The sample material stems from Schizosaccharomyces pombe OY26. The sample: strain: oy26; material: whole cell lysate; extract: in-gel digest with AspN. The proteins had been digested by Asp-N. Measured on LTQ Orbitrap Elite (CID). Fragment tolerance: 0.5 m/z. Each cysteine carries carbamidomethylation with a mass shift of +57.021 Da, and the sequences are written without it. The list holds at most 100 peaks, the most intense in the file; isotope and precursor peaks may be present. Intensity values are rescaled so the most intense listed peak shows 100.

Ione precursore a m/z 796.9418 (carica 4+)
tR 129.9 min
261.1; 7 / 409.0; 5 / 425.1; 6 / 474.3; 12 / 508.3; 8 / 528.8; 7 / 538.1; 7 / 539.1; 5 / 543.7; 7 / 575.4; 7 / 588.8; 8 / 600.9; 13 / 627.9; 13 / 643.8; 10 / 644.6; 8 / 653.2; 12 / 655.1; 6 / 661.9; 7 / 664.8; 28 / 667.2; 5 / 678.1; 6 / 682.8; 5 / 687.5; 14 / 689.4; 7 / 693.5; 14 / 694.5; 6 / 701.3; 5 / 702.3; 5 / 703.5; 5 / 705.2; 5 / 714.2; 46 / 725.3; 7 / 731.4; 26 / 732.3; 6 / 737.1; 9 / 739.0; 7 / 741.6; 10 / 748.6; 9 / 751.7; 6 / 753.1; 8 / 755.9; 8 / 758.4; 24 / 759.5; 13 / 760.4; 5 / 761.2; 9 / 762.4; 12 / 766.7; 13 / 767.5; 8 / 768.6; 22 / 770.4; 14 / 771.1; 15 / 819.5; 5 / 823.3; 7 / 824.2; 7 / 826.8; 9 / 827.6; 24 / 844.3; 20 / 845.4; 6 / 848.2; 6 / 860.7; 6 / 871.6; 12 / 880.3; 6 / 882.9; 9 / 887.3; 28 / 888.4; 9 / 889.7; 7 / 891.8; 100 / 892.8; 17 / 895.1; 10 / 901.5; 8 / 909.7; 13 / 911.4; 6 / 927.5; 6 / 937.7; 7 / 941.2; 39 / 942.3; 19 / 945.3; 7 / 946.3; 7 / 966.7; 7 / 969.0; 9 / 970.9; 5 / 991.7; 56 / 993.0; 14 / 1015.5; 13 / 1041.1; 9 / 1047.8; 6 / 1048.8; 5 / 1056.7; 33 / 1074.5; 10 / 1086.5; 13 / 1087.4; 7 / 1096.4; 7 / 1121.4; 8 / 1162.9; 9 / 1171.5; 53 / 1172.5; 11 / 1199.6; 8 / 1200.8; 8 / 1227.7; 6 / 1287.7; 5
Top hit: (+26)-DFSKNLITEETVELLVKLAKEANVEGLR [75%]; else anything else [25%]
Precursor neutral mass: 3183.738 Da
Peaks accounted for: a2 261.1 | y4 474.3 | y17+++ 627.9 | y6 687.5 | y13++ or b6-NH3 714.2 | b6 731.4 | b6 M+1 732.3 | y7 758.4 | y7 M+1 759.5 | y14++ 770.4 | b14++ 823.3 | y15++ 826.8 | b7 844.3 | b7 M+1 845.4 | y8 887.3 | y8 M+1 888.4 | y16++ 891.8 | y17++ 941.2 | y18++ 991.7 | y9 1015.5 | b18-H2O++ 1041.1 | b9 1074.5 | y10 1086.5 | y10 M+1 1087.4 | y21++ 1171.5 | y11 1199.6 | y22++ 1227.7